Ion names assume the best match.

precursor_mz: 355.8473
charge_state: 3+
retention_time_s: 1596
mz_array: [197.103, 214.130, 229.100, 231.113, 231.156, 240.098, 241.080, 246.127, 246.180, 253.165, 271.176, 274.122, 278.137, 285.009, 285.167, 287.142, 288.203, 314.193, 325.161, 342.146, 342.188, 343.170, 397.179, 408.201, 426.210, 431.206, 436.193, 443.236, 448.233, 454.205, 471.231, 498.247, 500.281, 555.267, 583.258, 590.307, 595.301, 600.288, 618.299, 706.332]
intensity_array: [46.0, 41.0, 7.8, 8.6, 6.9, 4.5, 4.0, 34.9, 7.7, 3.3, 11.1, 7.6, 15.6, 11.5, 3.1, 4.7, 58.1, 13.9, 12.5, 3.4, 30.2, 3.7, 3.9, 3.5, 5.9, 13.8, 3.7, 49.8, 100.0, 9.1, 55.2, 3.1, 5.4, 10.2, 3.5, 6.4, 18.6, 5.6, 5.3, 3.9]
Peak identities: 288.20 [y2+], 448.23 [y3+], 595.30 [y4+], 214.13 [b2+], 342.19 [b3+], 471.23 [b4+], 618.30 [b5+], 271.18 [y2-NH3+], 431.21 [y3-NH3+], 706.33 [y5-H2O+], 197.10 [b2-NH3+], 325.16 [b3-NH3+], 454.21 [b4-NH3+], 600.29 [b5-H2O+], 314.19 [a3+], 443.24 [a4+], 590.31 [a5+], 246.13 [int. C[Carbamidomethyl]L-CO], 274.12 [int. C[Carbamidomethyl]L], 285.17 [int. RQ]
Peptide call: GRQEFC[Carbamidomethyl]LR
Conf.: 0.99
Other candidates: n/a
Modifications: carbamidomethylation on C6
Elemental formula: C44H72N16O13S
Error: +1.4 ppm
Share of listed intensity explained: 81%
Cleavages seen: 5 of 7
Taxon: Leishmania mexicana
Neutral mass: 1064.520 Da

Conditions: Organism(s): Leishmania mexicana MHOM/GT/2001/U1103. Digestion protease: trypsin. The measurements used Q Exactive as the mass spectrometer and HCD for fragmentation.